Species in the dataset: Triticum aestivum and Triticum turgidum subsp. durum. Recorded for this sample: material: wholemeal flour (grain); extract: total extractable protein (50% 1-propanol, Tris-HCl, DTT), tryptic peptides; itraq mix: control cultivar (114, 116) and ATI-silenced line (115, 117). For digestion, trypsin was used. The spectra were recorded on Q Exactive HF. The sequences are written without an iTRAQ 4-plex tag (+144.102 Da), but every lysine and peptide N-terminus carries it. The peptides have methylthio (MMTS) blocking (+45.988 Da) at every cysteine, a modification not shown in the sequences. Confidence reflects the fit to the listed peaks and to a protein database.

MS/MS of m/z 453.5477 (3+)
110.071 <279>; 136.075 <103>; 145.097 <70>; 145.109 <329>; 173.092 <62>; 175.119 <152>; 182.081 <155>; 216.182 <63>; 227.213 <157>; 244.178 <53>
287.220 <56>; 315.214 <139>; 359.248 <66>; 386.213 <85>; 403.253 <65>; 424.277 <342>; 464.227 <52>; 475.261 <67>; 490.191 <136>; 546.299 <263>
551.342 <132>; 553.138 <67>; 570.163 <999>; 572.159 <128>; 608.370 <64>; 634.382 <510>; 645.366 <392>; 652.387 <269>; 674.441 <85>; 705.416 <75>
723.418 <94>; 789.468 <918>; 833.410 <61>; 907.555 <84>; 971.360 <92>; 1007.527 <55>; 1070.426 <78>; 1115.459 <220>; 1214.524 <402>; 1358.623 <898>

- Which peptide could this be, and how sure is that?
  VASKDPCCR (prob. 0.99)

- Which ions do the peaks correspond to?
    145.11 whole tag
  175.12 y1
  216.18 a1
  244.18 b1
  287.22 a2
  315.21 b2
  475.26 int(SKD)
  546.30 int(ASKD)
  553.14 y4-NH3
  570.16 y4
  674.44 b4
  789.47 b5
  1115.46 y8
  1358.62 p